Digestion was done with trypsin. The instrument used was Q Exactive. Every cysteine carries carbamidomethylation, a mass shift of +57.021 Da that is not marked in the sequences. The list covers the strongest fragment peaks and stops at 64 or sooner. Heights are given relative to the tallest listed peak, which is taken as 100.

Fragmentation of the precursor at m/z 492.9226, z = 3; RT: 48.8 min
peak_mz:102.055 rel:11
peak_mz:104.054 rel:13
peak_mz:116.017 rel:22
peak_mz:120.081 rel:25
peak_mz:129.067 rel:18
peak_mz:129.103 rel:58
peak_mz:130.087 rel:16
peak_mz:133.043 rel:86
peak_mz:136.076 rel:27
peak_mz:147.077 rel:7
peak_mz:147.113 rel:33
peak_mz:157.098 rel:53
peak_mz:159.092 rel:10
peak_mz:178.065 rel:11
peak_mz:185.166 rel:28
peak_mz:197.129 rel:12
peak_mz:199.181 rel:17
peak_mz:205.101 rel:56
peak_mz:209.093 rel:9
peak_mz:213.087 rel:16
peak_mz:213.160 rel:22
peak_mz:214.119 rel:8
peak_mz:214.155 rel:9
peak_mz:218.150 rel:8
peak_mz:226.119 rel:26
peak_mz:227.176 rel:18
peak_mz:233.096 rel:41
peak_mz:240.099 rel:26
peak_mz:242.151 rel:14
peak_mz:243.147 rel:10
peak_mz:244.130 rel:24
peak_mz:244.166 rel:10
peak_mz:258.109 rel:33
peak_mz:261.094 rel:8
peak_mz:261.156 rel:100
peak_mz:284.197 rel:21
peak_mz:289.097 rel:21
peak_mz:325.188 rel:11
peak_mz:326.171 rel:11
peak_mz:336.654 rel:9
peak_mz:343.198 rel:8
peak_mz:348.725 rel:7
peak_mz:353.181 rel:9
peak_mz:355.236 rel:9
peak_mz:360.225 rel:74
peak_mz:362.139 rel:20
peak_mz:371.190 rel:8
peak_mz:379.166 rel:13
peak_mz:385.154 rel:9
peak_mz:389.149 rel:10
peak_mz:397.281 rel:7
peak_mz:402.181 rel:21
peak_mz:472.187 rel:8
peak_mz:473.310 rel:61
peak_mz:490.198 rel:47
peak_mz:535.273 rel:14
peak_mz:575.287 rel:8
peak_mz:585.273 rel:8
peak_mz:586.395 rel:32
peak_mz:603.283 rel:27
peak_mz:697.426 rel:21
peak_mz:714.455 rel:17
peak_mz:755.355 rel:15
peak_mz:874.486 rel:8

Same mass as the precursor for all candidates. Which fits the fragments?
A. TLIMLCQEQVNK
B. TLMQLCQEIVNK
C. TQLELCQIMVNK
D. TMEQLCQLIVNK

D
Matched fragment ions of the b and y series: 3 for A, 4 for B, 4 for C and 11 for D.

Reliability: 99%
Identified fragments: {"immonium E": 102.06, "immonium M": 104.05, "y(1)-H2O": 129.10, "y(1)-NH3": 130.09, "immonium C(cam)": 133.04, "y(1)": 147.11, "internal IV-CO": 185.17, "internal LI-CO": 199.18, "a(2)": 205.10, "internal IV": 213.16, "internal VN": 214.12, "internal QL-CO": 214.16, "internal LI": 227.18, "b(2)": 233.10, "internal EQ-H2O": 240.10, "internal QL": 242.15, "y(2)-H2O": 243.15, "y(2)-NH3": 244.13, "internal EQ": 258.11, "y(2)": 261.16, "internal CQ": 289.10, "y(3)-NH3": 343.20, "internal QLI": 355.24, "y(3)": 360.23, "b(3)": 362.14, "internal MEQ": 389.15, "internal QLC": 402.18, "b(4)-H2O": 472.19, "y(4)": 473.31, "b(4)": 490.20, "a(5)": 575.29, "b(5)-H2O": 585.27, "y(5)": 586.40, "b(5)": 603.28, "y(6)-NH3": 697.43, "y(6)": 714.46, "y(7)": 874.49}